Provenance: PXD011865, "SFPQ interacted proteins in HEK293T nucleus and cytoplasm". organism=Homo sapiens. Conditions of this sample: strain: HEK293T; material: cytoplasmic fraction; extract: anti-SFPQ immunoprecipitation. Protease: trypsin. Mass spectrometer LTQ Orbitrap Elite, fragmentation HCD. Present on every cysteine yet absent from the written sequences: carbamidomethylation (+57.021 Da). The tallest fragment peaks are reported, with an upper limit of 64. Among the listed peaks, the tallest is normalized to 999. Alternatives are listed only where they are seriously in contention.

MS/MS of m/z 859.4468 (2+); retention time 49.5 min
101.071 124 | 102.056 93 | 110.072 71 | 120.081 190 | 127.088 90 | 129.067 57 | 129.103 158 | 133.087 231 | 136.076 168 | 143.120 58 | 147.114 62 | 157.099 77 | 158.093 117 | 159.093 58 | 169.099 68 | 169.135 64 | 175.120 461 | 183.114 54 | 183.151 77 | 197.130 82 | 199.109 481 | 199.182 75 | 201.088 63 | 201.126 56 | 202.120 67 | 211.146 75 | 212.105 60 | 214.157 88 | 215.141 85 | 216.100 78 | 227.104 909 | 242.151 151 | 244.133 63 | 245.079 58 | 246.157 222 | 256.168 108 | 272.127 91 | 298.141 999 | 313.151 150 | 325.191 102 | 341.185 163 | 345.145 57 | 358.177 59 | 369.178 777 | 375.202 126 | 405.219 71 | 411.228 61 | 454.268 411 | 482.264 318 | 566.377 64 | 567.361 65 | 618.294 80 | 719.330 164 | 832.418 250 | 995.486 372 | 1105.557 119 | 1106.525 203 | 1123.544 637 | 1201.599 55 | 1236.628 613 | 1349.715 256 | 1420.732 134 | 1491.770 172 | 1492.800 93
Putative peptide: PEAALIQYLTNEEAR, 99%
Elemental formula: C75H120N20O26; Monoisotopic mass: 1716.8683 Da; Precursor error: +6.3 ppm; Matched intensity: 78%; Bonds covered: 12 of 14; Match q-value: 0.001; Protein: RNA-binding protein 27 (RBM27, Q9P2N5); Residues: 638-652
Peak identities: 175.120 is y1; 246.157 is y2; 375.202 is y3; 618.294 is y5; 719.330 is y6; 832.418 is y7; 995.486 is y8; 1123.544 is y9; 1236.628 is y10; 1349.715 is y11; 1420.732 is y12; 1491.770 is y13; 227.104 is b2; 298.141 is b3; 369.178 is b4; 482.264 is b5; 158.093 is y1-NH3; 358.177 is y3-NH3; 1106.525 is y9-NH3; 199.109 is a2; 341.185 is a4; 454.268 is a5; 197.130 is internal LT-H2O; 201.088 is internal EA; 214.157 is internal IQ-CO; 215.141 is internal LT; 216.100 is internal TN; 242.151 is internal IQ; 256.168 is internal AAL; 272.127 is internal EAA; 345.145 is internal TNE; 101.071 is imm(Q); 102.056 is imm(E); 136.076 is imm(Y)